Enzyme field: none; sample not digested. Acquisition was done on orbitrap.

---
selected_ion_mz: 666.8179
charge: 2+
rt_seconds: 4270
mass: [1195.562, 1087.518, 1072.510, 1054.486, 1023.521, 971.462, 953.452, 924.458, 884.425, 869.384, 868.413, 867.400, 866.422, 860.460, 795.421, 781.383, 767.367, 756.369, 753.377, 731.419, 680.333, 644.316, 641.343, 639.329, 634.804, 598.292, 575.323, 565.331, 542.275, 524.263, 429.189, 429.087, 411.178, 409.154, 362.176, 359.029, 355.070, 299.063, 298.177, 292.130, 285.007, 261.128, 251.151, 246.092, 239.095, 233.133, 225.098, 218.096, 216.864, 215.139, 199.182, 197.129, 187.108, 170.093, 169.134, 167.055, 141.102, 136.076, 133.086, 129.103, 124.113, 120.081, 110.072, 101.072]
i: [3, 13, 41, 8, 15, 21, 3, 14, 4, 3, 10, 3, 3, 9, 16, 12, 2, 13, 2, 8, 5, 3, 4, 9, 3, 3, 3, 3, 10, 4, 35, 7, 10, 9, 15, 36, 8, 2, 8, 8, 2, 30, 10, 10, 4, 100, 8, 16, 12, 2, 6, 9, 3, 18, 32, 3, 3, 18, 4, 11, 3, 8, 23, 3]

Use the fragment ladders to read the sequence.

For the precursor at m/z 666.8179 in charge state 2+, the neutral mass is 1331.621 Da.

y-ion ladder, read starting at the C-terminus, from H2O plus a proton (19.018):
y2 292.130: +273.112 = possibly S + W
y3 429.189: +137.059 = H
y4 542.275: +113.086 = L/I
y5 641.343: +99.068 = V
y6 756.369: +115.026 = D
y7 884.425: +128.056 = Q
y8 971.462: +87.037 = S
y9 1072.510: +101.048 = T
Delta mass, final y ion to intact peptide (MH+): 260.12 = possibly L/I + M(+15.99), or P + Y

b-ion ladder, read starting at the N-terminus, from a single proton (1.007):
b2 261.128: +260.121 = possibly L/I + M(+15.99), or P + Y
b3 362.176: +101.048 = T

Putting the steps together: {260.121}TSQDVLH{273.112}. This is not a full sequence. Each L may be isoleucine.

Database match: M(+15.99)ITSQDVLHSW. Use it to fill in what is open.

260.121 Da is M(+15.99)I, whose residues add up to 260.119.
273.112 Da is SW, whose residues add up to 273.111.
Whole peptide: calculated 1331.618 Da, measured 1331.621.

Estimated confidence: 0.99
Peak assignments:
ion	m/z
imm. Q	101.072
imm. H	110.072
b2-CH4SO+	197.129
internal IT	215.139
internal HS	225.098
a2+	233.133
internal LH	251.151
b2+	261.128
y2+	292.130
b3-CH4SO+	298.177
b3+	362.176
y3-H2O+	411.178
y3+	429.189
y4-H2O+	524.263
y4+	542.275
y5+	641.343
y6+	756.369
y7-H2O+	866.422
y7-NH3+	867.400
y7+	884.425
y8-H2O+	953.452
y8+	971.462
y9+	1072.510